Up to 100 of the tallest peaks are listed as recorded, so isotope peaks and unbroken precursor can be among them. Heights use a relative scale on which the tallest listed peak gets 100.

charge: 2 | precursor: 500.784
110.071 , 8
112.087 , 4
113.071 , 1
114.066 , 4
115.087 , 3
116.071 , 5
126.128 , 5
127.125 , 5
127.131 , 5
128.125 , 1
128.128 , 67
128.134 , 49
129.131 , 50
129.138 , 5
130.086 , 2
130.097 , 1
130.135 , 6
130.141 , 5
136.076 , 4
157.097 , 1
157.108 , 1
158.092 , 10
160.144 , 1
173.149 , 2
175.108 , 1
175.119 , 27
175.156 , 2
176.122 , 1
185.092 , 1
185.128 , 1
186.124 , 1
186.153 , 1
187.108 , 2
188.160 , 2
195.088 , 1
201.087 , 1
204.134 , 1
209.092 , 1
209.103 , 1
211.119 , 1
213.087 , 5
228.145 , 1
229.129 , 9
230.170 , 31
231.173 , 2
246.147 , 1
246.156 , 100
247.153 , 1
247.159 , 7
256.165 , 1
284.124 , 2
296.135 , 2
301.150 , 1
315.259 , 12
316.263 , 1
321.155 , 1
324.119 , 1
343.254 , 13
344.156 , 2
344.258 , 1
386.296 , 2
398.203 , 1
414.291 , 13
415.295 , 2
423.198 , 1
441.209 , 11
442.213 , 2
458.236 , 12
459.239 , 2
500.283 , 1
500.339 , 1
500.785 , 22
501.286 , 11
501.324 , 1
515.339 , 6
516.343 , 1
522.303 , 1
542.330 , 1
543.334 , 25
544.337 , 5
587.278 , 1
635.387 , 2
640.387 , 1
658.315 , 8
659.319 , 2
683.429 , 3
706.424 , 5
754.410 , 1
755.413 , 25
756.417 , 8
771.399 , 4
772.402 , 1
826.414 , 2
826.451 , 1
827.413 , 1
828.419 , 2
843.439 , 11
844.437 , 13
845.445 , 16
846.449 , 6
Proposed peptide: (tmt)-IAEPDAR
Chance of being right: 0.95
Modifications: a TMT 6/10/11-plex tag on the N-terminus
Elemental formula: C40[13C]4H74N11[15N]O14
Matched intensity: 82%
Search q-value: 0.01
From protein: Cysteine-rich motor neuron 1 protein (CRIM1, Q9NZV1)
Protein positions: 1008-1014
Labelled peaks:
y1 175.119
y2 246.156
y4 458.236
y5 587.278
y6 658.315
b1 343.254
b2 414.291
b3 543.334
b4 640.387
b5 755.413
b6 826.451
y1-H2O 157.108
y1-NH3 158.092
y2-H2O 228.145
y2-NH3 229.129
y3-NH3 344.156
y4-NH3 441.209
a1 315.259
a2 386.296
a3 515.339
precursor²⁺ 500.785
int(PD-CO) 185.092
int(AE) 201.087
int(PD) 213.087
int(PDA) 284.124
imm. R-NH3 112.087
whole tag 230.170
reporter ion 126.128
reporter ion 127.125
reporter ion 127.131
reporter ion 128.125
reporter ion 128.128
reporter ion 128.134
reporter ion 129.131
reporter ion 129.138
reporter ion 130.135
reporter ion 130.141
y1+i 176.122
whole tag+i 231.173
y2+i 247.159
a1+i 316.263
b1+i 344.258
b2+i 415.295
y4-NH3+i 442.213
y4+i 459.239
precursor²⁺+i 501.286
a3+i 516.343
b3+i 544.337
y6+i 659.319
b5+i 756.417

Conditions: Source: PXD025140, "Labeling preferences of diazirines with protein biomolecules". Sample: Homo sapiens. Sample details: strain: SK-N-SH; material: cells; extract: streptavidin enrichment of probe-labelled proteins, tryptic peptides; fraction: fraction 1. Digestion protease: trypsin. The instrument in this experiment was Orbitrap Fusion; ions were fragmented by HCD.